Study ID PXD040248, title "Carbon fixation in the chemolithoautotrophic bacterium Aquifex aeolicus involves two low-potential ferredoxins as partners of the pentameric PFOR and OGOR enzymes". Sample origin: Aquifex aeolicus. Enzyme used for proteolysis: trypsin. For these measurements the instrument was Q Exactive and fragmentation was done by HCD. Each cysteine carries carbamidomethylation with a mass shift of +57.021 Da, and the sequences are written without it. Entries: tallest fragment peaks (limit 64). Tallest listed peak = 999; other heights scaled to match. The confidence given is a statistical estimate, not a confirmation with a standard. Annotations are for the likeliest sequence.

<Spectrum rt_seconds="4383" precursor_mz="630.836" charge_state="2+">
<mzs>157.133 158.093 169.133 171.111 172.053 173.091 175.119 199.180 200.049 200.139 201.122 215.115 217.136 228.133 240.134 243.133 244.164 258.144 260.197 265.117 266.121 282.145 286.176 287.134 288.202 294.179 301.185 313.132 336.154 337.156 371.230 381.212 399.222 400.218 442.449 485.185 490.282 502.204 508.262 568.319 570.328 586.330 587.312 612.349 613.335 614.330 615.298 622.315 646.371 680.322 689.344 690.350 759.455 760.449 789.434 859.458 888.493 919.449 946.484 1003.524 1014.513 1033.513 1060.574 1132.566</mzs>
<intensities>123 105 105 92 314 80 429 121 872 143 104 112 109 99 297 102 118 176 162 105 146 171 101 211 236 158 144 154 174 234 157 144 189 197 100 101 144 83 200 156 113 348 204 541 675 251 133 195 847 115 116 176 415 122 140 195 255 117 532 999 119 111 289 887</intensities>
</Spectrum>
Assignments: y1-NH3 158.093; y1 175.119; b2-H2O 240.134; b2 258.144; y2 288.202; internal-EIGV 399.222; b4-NH3 485.185; y4 490.282; b5 615.298; precursor-NH3++ 622.315; y6 646.371; y7 759.455; y8 888.493; y9 1003.524; y10 1132.566
Ranking:
1. KEDEIGVMALR 99%
Modified residues: none; Monoisotopic mass: 1259.6544 Da; Explained intensity: 36%; Bond coverage: 8 of 10; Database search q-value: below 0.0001; From protein: 4-hydroxy-tetrahydrodipicolinate reductase (dapB, O67061); Protein positions: 197-207; Protein's organism: Aquifex aeolicus; Order not shown by the fragments: G6-V7, M8-A9